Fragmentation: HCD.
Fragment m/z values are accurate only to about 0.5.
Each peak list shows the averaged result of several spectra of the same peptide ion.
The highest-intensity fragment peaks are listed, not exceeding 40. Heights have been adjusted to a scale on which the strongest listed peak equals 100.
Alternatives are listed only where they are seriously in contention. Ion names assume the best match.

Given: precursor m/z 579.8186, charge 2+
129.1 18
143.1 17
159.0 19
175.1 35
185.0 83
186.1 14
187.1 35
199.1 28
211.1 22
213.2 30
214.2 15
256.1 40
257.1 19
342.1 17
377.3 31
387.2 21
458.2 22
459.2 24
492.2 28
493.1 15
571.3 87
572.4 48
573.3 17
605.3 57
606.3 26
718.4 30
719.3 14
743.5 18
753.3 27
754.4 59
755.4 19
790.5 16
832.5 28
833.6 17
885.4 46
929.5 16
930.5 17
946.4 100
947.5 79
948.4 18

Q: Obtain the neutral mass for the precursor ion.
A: M = (m/z − 1.00728) × 2 = 1157.623 Da.

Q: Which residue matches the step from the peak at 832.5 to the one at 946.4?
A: Measured gap 113.9 versus residue mass 114.0: a match to asparagine (N).

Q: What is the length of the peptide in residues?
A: 10 amino acid residues.

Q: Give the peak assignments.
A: 175.1: y1+; 185.0: a2+; 213.2: b2+; 377.3: y3+; 492.2: y4+; 605.3: y5+; 606.3: y5+ M+1; 718.4: y6+; 719.3: y6+ M+1; 832.5: y7+; 833.6: y7+ M+1; 929.5: y8-NH3+; 946.4: y8+

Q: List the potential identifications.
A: LVNNLLDMAR 99%

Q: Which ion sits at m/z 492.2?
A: That's y4+ at m/z 492.2, in other words the last 4 residues (DMAR), charge 1+.

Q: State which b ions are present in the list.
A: b2.